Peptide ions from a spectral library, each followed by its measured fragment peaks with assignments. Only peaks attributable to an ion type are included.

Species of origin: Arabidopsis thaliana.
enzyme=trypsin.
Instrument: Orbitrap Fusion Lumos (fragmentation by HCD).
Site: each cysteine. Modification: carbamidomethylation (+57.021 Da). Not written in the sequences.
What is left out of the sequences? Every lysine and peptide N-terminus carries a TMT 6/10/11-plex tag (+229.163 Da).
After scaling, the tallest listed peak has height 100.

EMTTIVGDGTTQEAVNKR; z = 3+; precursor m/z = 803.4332
    175.119 | 16 "y1"
    230.171 | 54 "intact tag"
    331.219 | 12 "a1"
    359.214 | 29 "b1"
    408.767 | 25 "y5^2+"
    490.255 | 19 "b2"
    537.317 | 7 "y7^2+"
    587.843 | 9 "y8^2+"
    591.302 | 15 "b3"
    629.395 | 13 "y3-17"
    666.877 | 100 "y10^2+"
    674.340 | 10 "b4-18"
    692.350 | 40 "b4"
    728.462 | 9 "y4-17"
    745.487 | 8 "y4"
    752.900 | 18 "y12^2+"
    777.439 | 6 "a5"
    787.424 | 7 "b5-18"
    797.428 | 46 "parent-18^3+"
    799.501 | 8 "y5-17"
    805.434 | 49 "b5"
    816.526 | 13 "y5"
    858.977 | 10 "y14^2+"
    904.502 | 30 "b6"
    909.500 | 15 "y15^2+"
    945.569 | 11 "y6"
    960.023 | 16 "y16^2+"
    1025.542 | 19 "y17^2+"
    1056.603 | 6 "y7-17"
    1073.629 | 10 "y7"
    1076.551 | 39 "b8"
    1133.572 | 9 "b9"
    1174.667 | 7 "y8"
    1234.616 | 8 "b10"
    1332.740 | 10 "y10"
    1504.790 | 21 "y12"
    1603.860 | 14 "y13"
Certainty: 0.99

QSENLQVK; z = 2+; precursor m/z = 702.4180
    230.171 | 100 "intact tag"
    330.235 | 15 "a1"
    358.230 | 32 "b1"
    376.277 | 59 "y1"
    445.262 | 12 "b2"
    475.346 | 24 "y2"
    546.309 | 9 "a3"
    556.293 | 8 "b3-18"
    574.305 | 16 "b3"
    586.377 | 7 "y3-17"
    603.405 | 21 "y3"
    688.348 | 31 "b4"
    693.410 | 9 "parent-18^2+"
    693.907 | 39 "parent-17^2+"
    716.487 | 12 "y4"
    773.438 | 13 "a5"
    801.433 | 29 "b5"
    830.532 | 14 "y5"
    901.495 | 7 "a6"
    929.492 | 47 "b6"
    959.572 | 7 "y6"
    1028.561 | 19 "b7"
    1046.603 | 30 "y7"
Certainty: 0.99

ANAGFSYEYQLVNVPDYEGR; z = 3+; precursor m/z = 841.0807
    120.081 | 9 "imm F"
    136.076 | 87 "imm Y"
    175.119 | 6 "y1"
    181.097 | 6 "y3^2+"
    213.087 | 7 "internal PD"
    214.118 | 10 "internal VN"
    230.170 | 25 "intact tag"
    232.140 | 16 "y2"
    265.118 | 5 "internal YE-28"
    275.102 | 7 "internal YE-18"
    292.129 | 22 "internal YQ"
    293.113 | 19 "internal YE"
    301.207 | 6 "b1"
    361.183 | 4 "y3"
    380.145 | 5 "internal SYE"
    415.254 | 5 "b2"
    486.289 | 10 "b3"
    505.193 | 5 "internal PDYE"
    524.247 | 39 "y4"
    543.309 | 20 "b4"
    639.275 | 5 "y5"
    662.383 | 8 "a5"
    690.378 | 36 "b5"
    719.299 | 12 "y6-17"
    736.326 | 83 "y6"
    759.399 | 26 "b6-18"
    777.411 | 56 "b6"
    835.396 | 16 "y7"
    912.478 | 9 "a7"
    922.468 | 6 "b7-18"
    932.411 | 6 "y8-17"
    940.474 | 22 "b7"
    949.438 | 53 "y8"
    1041.519 | 9 "a8"
    1048.507 | 42 "y9"
    1069.515 | 100 "b8"
    1161.588 | 22 "y10"
    1204.581 | 7 "a9"
    1232.579 | 19 "b9"
    1360.632 | 11 "b10"
    1473.723 | 6 "b11"
Certainty: 0.99

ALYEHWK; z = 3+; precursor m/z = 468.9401
    110.071 | 89 "imm H"
    136.076 | 15 "imm Y"
    159.092 | 20 "imm W"
    230.171 | 31 "intact tag"
    249.099 | 4 "internal EH-18"
    267.109 | 3 "internal EH"
    273.168 | 4 "y2-17^2+"
    273.213 | 5 "a1"
    296.151 | 4 "internal HW-28"
    301.208 | 19 "b1"
    324.146 | 5 "internal HW"
    350.211 | 17 "y3^2+"
    376.277 | 77 "y1"
    386.297 | 6 "a2"
    414.292 | 45 "b2"
    422.233 | 18 "b5^2+"
    462.936 | 3 "parent-18^3+"
    463.272 | 4 "parent-18^3+ isotope"
    515.271 | 2 "b6^2+"
    545.327 | 3 "y2-17"
    549.361 | 10 "a3"
    562.356 | 100 "y2"
    577.356 | 51 "b3"
    678.403 | 24 "a4"
    699.415 | 9 "y3"
    706.398 | 97 "b4"
    815.462 | 5 "a5"
    828.458 | 3 "y4"
    843.457 | 10 "b5"
Certainty: 0.99

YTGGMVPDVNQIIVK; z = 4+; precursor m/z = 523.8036
    185.092 | 3 "internal PD-28"
    213.087 | 19 "internal PD"
    230.171 | 8 "intact tag"
    243.109 | 8 "internal NQ"
    312.156 | 11 "internal VPD"
    342.178 | 3 "internal VNQ"
    356.194 | 4 "internal NQI"
    365.239 | 2 "a1"
    376.277 | 41 "y1"
    393.235 | 7 "b1"
    426.199 | 13 "internal PDVN"
    466.288 | 2 "a2"
    475.345 | 65 "y2"
    494.282 | 10 "b2"
    551.304 | 3 "b3"
    554.258 | 24 "internal PDVNQ"
    580.327 | 4 "a4"
    588.430 | 64 "y3"
    608.326 | 62 "b4"
    619.374 | 2 "y9-17^2+"
    627.886 | 5 "y9^2+"
    667.342 | 11 "internal PDVNQI"
    701.514 | 18 "y4"
    711.371 | 31 "a5"
    739.366 | 100 "b5"
    810.439 | 5 "a6"
    812.547 | 2 "y5-17"
    829.572 | 6 "y5"
    838.435 | 25 "b6"
    943.615 | 6 "y6"
    1050.514 | 3 "b8"
Certainty: 0.99

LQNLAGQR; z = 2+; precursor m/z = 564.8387
    112.087 | 7 "imm R-17"
    158.092 | 13 "y1-17"
    175.119 | 54 "y1"
    230.170 | 100 "intact tag"
    286.152 | 8 "y2-17"
    315.259 | 22 "a1"
    343.172 | 14 "y3-17"
    343.254 | 29 "b1"
    360.199 | 6 "y3"
    414.210 | 6 "y4-17"
    431.235 | 9 "y4"
    471.312 | 29 "b2"
    544.321 | 12 "y5"
    555.833 | 12 "parent-18^2+"
    556.327 | 22 "parent-17^2+"
    557.361 | 5 "a3"
    585.355 | 50 "b3"
    641.335 | 8 "y6-17"
    658.362 | 18 "y6"
    670.445 | 17 "a4"
    698.438 | 47 "b4"
    769.398 | 9 "y7-17"
    769.476 | 37 "b5"
    786.420 | 46 "y7"
    826.497 | 20 "b6"
Certainty: 0.99